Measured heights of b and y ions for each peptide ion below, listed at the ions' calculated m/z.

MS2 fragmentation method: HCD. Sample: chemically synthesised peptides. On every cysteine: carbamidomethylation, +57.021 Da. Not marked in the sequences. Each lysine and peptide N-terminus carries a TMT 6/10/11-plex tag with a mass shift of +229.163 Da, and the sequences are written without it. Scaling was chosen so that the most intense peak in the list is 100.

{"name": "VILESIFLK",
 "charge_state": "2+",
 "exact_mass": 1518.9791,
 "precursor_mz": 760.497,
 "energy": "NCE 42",
 "msms": [[329.2386,100,"b1+"],[376.2757,50,"y1+"],[442.3227,56,"b2+"],[489.3598,24,"y2+"],[555.4067,23,"b3+"],[636.4282,26,"y3+"],[684.4493,25,"b4+"],[749.5123,5,"y4+"],[771.4814,26,"b5+"],[836.5443,10,"y5+"],[884.5654,7,"b6+"],[965.5869,6,"y6+"],[1031.6338,6,"b7+"],[1078.6710,6,"y7+"],[1144.7179,2,"b8+"],[1191.7550,4,"y8+"]]}

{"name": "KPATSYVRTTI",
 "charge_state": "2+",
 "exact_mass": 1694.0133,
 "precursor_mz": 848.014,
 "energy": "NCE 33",
 "msms": [[233.1496,2,"y2+"],[334.1973,1,"y3+"],[472.3025,2,"b5++"],[490.2984,4,"y4+"],[553.8342,10,"b6++"],[587.4281,100,"b1+"],[589.3668,2,"y5+"],[603.3683,12,"b7++"],[681.4189,30,"b8++"],[731.9427,6,"b9++"],[752.4301,5,"y6+"],[755.5180,2,"b3+"],[782.4666,16,"b10++"],[856.5657,4,"b4+"],[940.5098,3,"y8+"],[943.5977,2,"b5+"],[1011.5469,3,"y9+"],[1106.6610,3,"b6+"],[1108.5997,75,"y10+"],[1205.7294,4,"b7+"]]}

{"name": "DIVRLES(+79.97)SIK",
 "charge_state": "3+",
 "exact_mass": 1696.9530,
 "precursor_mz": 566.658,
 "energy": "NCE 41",
 "msms": [[245.1835,1,"y2++"],[345.1971,56,"b1+"],[357.2290,38,"b4++"],[376.2757,100,"y1+"],[413.7710,5,"b5++"],[458.2812,66,"b2+"],[478.2923,16,"b6++"],[489.3598,22,"y2+"],[557.3496,31,"b3+"],[576.3918,23,"y3+"]]}

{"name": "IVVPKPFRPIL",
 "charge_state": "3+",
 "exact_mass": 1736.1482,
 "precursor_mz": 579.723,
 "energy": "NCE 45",
 "msms": [[132.1019,4,"y1+"],[245.1860,5,"y2+"],[342.2387,10,"y3+"],[343.2543,89,"b1+"],[442.3227,93,"b2+"],[498.3545,100,"b5++"],[541.3911,60,"b3+"],[550.3631,2,"y7++"],[598.8895,35,"y8++"],[620.4151,11,"b7++"],[645.4083,2,"y5+"],[648.4237,11,"y9++"],[697.9579,6,"y10++"],[698.4656,10,"b8++"],[742.4610,25,"y6+"],[1099.7189,3,"y7+"],[1196.7717,30,"y8+"],[1295.8401,6,"y9+"],[1394.9086,3,"y10+"]]}

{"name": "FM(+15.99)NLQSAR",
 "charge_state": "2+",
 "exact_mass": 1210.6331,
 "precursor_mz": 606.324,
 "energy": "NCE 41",
 "msms": [[175.1190,30,"y1+"],[246.1561,5,"y2+"],[333.1881,4,"y3+"],[377.2386,11,"b1+"],[461.2467,3,"y4+"],[524.2740,3,"b2+"],[574.3307,100,"y5+"],[638.3170,8,"b3+"],[688.3737,10,"y6+"],[751.4010,2,"b4+"],[879.4596,1,"b5+"]]}

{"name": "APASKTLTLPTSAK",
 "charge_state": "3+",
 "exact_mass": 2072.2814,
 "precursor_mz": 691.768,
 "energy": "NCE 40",
 "msms": [[301.2073,50,"b1+"],[366.7263,4,"y5++"],[376.2757,23,"y1+"],[398.2601,3,"b2+"],[447.3128,14,"y2+"],[457.2972,5,"b5++"],[469.2972,3,"b3+"],[507.8210,20,"b6++"],[534.3448,25,"y3+"],[556.3292,3,"b4+"],[564.3631,27,"b7++"],[614.8869,36,"b8++"],[635.3926,16,"y4+"],[671.4290,18,"b9++"],[732.4453,100,"y5+"],[759.4870,3,"y10++"],[770.4792,2,"b11++"],[803.0030,4,"y11++"],[813.9952,2,"b12++"],[845.5294,17,"y6+"],[887.0479,22,"y13++"],[913.5871,2,"b5+"],[946.5771,12,"y7+"],[1014.6348,4,"b6+"],[1059.6611,6,"y8+"],[1127.7189,4,"b7+"],[1160.7089,6,"y9+"],[1228.7666,5,"b8+"],[1341.8506,4,"b9+"]]}

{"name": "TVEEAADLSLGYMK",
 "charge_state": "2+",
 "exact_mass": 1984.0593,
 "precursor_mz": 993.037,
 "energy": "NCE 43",
 "msms": [[331.2179,100,"b1+"],[376.2757,63,"y1+"],[430.2863,42,"b2+"],[507.3162,35,"y2+"],[559.3289,55,"b3+"],[670.3796,13,"y3+"],[688.3715,55,"b4+"],[727.4010,26,"y4+"],[759.4086,29,"b5+"],[830.4457,14,"b6+"],[840.4851,9,"y5+"],[927.5171,11,"y6+"],[945.4727,56,"b7+"],[1040.6012,8,"y7+"],[1058.5568,9,"b8+"],[1145.5887,8,"b9+"],[1155.6281,2,"y8+"],[1226.6653,2,"y9+"],[1258.6729,1,"b10+"],[1297.7024,2,"y10+"],[1315.6943,2,"b11+"]]}

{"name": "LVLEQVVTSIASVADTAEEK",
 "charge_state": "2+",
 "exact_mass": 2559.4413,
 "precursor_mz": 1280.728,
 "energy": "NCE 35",
 "msms": [[343.2543,52,"b1+"],[376.2757,50,"y1+"],[442.3227,66,"b2+"],[505.3183,30,"y2+"],[555.4067,48,"b3+"],[634.3609,22,"y3+"],[684.4493,61,"b4+"],[705.3980,18,"y4+"],[806.4457,58,"y5+"],[812.5079,100,"b5+"],[911.5764,94,"b6+"],[921.4727,21,"y6+"],[992.5098,47,"y7+"],[1010.6448,70,"b7+"],[1091.5781,12,"y8+"],[1111.6924,40,"b8+"],[1178.6102,38,"y9+"],[1198.7245,15,"b9+"],[1249.6473,69,"y10+"],[1362.7314,21,"y11+"],[1382.8456,14,"b11+"],[1449.7634,33,"y12+"],[1550.8112,43,"y13+"],[1649.8795,49,"y14+"],[1748.9479,16,"y15+"],[1877.0065,12,"y16+"]]}

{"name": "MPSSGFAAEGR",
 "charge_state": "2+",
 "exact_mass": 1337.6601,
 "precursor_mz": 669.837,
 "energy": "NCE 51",
 "msms": [[175.1190,77,"y1+"],[232.1404,100,"y2+"],[361.2107,76,"b1+"],[458.2635,4,"b2+"],[503.2572,11,"y5+"],[545.2955,9,"b3+"],[632.3275,18,"b4+"],[650.3256,4,"y6+"],[689.3490,62,"b5+"],[707.3471,7,"y7+"],[794.3792,6,"y8+"],[836.4174,15,"b6+"],[881.4112,6,"y9+"],[907.4545,3,"b7+"],[978.4639,9,"y10+"]]}